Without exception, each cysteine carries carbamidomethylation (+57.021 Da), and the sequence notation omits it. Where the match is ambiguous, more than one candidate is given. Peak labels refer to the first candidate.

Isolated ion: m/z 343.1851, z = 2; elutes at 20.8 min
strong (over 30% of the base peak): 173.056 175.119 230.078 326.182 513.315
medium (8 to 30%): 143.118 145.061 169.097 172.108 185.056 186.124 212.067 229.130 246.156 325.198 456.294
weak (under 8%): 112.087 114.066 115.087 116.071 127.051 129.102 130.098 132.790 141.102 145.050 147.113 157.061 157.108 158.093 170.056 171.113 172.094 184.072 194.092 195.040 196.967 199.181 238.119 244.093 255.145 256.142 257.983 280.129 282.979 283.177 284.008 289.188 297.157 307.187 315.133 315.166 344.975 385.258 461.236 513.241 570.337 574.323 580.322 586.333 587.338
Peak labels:
y1+: 175.119
y2+: 246.156
y4+: 456.294
y5+: 513.315
y6+: 570.337
b2+: 173.056
b3+: 230.078
y1-H2O+: 157.108
y1-NH3+: 158.093
y2-NH3+: 229.130
y3-H2O+: 325.198
y3-NH3+: 326.182
b3-H2O+: 212.067
a2+: 145.061
int(PA-CO): 141.102
int(GL-CO): 143.118
int(PA): 169.097
int(GL): 171.113
Imm-R-NH3: 112.087
Suggested sequence: DGGLPAR
How sure: 0.95
Alternatives: n/a
Error: +0.2 ppm; Cleavages seen: 5 of 6; Order taken from the database: L4-P5

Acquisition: The sample is from Homo sapiens. The digest was prepared with trypsin. Precursor fragmentation: HCD.